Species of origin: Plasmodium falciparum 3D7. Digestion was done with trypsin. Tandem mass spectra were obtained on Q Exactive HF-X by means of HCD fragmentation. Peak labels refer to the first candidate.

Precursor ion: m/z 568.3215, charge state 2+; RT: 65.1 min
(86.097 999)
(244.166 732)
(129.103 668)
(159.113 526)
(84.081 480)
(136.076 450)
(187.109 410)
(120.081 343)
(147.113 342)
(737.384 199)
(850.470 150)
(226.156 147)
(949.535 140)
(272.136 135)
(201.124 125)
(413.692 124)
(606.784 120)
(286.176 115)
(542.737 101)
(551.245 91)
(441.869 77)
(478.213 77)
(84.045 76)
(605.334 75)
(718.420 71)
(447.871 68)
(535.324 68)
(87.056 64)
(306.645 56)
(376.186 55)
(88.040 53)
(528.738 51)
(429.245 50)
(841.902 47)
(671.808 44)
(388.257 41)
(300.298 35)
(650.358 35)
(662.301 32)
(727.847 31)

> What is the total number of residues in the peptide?
A total of 11 residues.

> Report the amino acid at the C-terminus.
Lysine, symbol K.

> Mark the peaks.
y1 at 147.113 | y4 at 388.257 | y5 at 535.324 | y6 at 650.358 | y7 at 737.384 | y8 at 850.470 | y9 at 949.535 | b2 at 187.109 | b3 at 286.176 | y1-H2O at 129.103 | y2-NH3 at 201.124 | a2 at 159.113 | imm. K-NH3 at 84.081 | imm. L/I at 86.097 | imm. D at 88.040 | imm. F at 120.081

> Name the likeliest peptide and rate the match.
SVVLSDFGLAK
Confidence: secure
Competing matches: none

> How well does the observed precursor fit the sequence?
The calculated m/z equals 568.3215; accordingly, the error equals 0.0 ppm.

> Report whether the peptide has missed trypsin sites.
None present.

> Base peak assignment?
m/z 86.097 is imm. L/I: the immonium ion of leucine or isoleucine.